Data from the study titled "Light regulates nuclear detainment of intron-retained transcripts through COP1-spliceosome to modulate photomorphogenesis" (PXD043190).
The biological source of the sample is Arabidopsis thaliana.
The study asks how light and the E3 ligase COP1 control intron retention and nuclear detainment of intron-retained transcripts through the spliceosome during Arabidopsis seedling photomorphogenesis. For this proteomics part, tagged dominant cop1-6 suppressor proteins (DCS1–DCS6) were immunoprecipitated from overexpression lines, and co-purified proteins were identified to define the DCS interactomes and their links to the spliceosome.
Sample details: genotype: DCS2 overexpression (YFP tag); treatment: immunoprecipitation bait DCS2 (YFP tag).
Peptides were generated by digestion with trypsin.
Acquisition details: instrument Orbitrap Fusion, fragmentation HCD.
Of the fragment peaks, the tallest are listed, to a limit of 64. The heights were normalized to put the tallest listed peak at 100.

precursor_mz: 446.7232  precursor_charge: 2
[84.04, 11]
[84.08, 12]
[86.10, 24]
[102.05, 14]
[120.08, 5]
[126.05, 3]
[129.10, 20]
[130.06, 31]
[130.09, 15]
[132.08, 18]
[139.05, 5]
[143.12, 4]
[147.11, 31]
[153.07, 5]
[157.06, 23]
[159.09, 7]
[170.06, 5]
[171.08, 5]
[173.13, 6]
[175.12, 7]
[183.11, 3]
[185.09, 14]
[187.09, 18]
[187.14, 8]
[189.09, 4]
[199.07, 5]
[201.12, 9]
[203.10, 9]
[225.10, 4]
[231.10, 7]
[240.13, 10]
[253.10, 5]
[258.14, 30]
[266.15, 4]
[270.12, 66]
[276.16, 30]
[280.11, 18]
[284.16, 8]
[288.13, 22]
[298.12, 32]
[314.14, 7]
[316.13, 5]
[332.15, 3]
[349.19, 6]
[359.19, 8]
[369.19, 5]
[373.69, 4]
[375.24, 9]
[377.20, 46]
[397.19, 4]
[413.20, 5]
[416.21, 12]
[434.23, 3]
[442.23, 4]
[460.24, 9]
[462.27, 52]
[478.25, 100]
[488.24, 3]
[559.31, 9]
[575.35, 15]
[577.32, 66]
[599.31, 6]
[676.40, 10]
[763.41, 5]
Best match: EWVTTEK (confidence 99%)
Formula: C40H61N9O14; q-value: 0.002
Fragment ions: 84.04: imm. E-18, 84.08: imm. K-17, 102.05: a1, 129.10: y1-18, 130.09: y1-17, 147.11: y1, 159.09: imm. W, 173.13: internal VT-28, 183.11: internal VT-18, 185.09: internal TT-18, 201.12: internal VT, 203.10: internal TT, 231.10: internal TE, 258.14: y2-18, 276.16: y2, 288.13: a2, 298.12: b2-18, 314.14: internal TTE-18, 316.13: b2, 332.15: internal TTE, 359.19: y3-18, 373.69: y6-17^2+, 377.20: y3, 397.19: b3-18, 460.24: y4-18, 478.25: y4, 559.31: y5-18, 577.32: y5